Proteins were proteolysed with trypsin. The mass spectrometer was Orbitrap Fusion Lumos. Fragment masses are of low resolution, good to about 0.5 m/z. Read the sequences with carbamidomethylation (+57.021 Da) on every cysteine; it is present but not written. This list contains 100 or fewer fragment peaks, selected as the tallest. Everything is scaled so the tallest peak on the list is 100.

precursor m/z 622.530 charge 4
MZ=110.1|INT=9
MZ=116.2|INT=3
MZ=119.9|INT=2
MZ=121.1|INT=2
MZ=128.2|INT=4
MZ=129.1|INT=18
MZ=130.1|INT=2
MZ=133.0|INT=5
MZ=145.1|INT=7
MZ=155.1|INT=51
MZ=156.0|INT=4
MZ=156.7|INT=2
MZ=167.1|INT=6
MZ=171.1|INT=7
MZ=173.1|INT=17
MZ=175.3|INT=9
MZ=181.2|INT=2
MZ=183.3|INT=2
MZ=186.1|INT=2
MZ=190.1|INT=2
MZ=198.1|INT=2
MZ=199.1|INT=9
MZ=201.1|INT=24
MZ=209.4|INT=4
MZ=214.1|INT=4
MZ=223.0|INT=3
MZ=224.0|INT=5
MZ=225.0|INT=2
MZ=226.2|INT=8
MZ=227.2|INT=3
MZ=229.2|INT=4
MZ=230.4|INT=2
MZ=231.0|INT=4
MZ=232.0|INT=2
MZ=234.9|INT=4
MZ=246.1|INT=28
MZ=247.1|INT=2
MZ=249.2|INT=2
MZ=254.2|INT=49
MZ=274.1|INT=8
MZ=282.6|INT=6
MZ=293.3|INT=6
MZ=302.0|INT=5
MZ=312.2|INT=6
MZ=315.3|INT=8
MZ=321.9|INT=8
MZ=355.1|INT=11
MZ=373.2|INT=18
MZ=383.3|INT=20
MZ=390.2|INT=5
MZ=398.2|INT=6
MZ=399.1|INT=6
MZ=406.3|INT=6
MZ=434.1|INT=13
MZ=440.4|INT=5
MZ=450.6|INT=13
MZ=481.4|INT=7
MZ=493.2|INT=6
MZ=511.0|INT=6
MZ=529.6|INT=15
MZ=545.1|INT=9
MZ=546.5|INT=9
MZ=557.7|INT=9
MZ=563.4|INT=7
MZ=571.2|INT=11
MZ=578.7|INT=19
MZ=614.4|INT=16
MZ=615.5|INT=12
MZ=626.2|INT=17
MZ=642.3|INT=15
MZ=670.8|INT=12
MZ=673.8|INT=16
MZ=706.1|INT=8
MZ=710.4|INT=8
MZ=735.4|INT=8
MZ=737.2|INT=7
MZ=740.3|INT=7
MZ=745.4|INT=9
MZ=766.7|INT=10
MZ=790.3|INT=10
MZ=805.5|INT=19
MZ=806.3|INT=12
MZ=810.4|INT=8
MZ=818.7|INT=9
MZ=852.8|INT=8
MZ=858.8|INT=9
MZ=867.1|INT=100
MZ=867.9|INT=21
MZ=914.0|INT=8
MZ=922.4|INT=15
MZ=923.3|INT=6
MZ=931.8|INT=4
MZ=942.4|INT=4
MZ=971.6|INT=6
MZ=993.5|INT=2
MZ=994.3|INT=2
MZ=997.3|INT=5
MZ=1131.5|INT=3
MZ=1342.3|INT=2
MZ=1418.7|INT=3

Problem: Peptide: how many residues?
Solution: The peptide is 23 residues long.

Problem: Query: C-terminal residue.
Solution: Arginine, symbol R.

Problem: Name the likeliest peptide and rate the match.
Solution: ATVTPGVEPGCAGHCSTYGHLCR (prob. 99%)

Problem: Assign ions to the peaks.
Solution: 110.1 = imm H, 145.1 = a2, 155.1 = b2-H2O, 173.1 = b2, 175.3 = y1, 254.2 = b3-H2O, 293.3 = y4++, 373.2 = b4, 571.2 = b12++, 642.3 = y5, 790.3 = y13++, 805.5 = y6, 806.3 = y6 isotope, 818.7 = y14++, 867.1 = y15++, 922.4 = y16-H2O++, 993.5 = y8, 1418.7 = y12

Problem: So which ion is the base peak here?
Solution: That's y15++ at m/z 867.1, in other words the last 15 residues (PGCAGHCSTYGHLCR), charge 2+.

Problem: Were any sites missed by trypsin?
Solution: It has none.

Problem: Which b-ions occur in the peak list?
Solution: b2, b4 and b12.

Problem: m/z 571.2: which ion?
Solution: That peak, m/z 571.2, is b12++: the first 12 residues (ATVTPGVEPGCA), charge 2+.